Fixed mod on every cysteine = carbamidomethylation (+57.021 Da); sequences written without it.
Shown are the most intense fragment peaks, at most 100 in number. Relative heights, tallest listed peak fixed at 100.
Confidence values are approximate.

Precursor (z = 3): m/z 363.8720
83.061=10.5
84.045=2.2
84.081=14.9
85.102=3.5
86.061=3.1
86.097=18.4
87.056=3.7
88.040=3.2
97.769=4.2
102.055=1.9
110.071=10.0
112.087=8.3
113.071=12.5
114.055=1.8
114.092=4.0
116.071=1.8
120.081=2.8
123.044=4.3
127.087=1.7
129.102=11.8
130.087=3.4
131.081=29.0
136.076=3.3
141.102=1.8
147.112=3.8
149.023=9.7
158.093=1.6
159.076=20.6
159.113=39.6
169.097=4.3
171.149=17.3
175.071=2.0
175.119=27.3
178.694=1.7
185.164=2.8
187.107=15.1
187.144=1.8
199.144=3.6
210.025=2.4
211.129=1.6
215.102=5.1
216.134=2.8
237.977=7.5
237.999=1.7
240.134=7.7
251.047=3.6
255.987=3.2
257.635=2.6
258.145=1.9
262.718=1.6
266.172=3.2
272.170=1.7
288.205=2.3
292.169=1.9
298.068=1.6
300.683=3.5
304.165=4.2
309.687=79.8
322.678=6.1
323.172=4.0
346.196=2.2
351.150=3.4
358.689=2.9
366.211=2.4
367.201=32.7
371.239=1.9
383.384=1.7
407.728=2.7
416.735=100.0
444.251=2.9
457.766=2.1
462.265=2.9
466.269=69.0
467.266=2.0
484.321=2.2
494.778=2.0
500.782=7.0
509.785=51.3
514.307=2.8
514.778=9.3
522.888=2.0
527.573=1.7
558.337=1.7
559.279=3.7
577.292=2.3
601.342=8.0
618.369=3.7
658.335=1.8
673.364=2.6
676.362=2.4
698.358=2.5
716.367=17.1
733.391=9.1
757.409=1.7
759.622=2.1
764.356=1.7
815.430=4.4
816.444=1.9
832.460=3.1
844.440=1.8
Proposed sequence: ASVVDSSIRR 99%
PTMs: none
Formula: C44H80N16O16
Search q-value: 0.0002
Precursor neutral mass: 1088.594 Da
Residues the ladder does not order: S7-R9
Peak assignments:
416.735: y7^2
309.687: y5^2
466.269: y8^2
509.785: y9^2
159.113: SV-28 internal
367.201: y6^2
131.081: a2
175.119: y1
159.076: b2
86.097: imm L/I
171.149: VV-28 internal
716.367: y6-17
187.107: SV internal
733.391: y6
112.087: imm R-17
601.342: y5-17
240.134: b3-18
500.782: y9-18^2
215.102: VD internal
815.430: y7-17
169.097: SV-18 internal
618.369: y5
199.144: VV internal
300.683: y5-18^2
266.172: y4^2
88.040: imm D
832.460: y7
358.689: y6-17^2
514.307: y4-17
407.728: y7-18^2
175.071: SS internal
258.145: b3
158.093: y1-17

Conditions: Origin (species): Arabidopsis thaliana. Digestion of the proteins employed trypsin. The measurements were made on Q Exactive.